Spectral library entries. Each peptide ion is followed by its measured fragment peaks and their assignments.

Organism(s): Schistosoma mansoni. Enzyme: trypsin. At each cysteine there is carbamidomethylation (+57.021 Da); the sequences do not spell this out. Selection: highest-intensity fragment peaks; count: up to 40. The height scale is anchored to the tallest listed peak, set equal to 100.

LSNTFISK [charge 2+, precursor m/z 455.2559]
70.066 : 23%
72.082 : 14%
74.061 : 4% [imm T]
80.616 : 2%
80.619 : 3%
80.622 : 2%
84.045 : 5%
84.081 : 20% [imm K-NH3]
86.097 : 100% [imm L/I]
87.056 : 6% [imm N]
101.071 : 14%
110.072 : 12%
120.081 : 20% [imm F]
129.102 : 16% [y1-H2O]
130.086 : 8% [y1-NH3]
136.076 : 7%
143.082 : 2%
147.113 : 10% [y1]
171.077 : 4%
173.129 : 11% [a2]
175.119 : 5%
198.087 : 2% [int NT-H2O]
201.124 : 8% [b2]
216.098 : 3% [int NT]
216.134 : 2% [y2-H2O]
231.113 : 3%
234.145 : 12% [y2]
303.130 : 2% [int SNT]
347.229 : 5% [y3]
363.168 : 2% [int NTF]
402.098 : 2%
432.189 : 3%
468.247 : 4%
494.298 : 3% [y4]
588.428 : 2%
627.360 : 3%
650.292 : 2%
709.388 : 6% [y6]
781.453 : 2%
796.423 : 4% [y7]
Estimated confidence: confident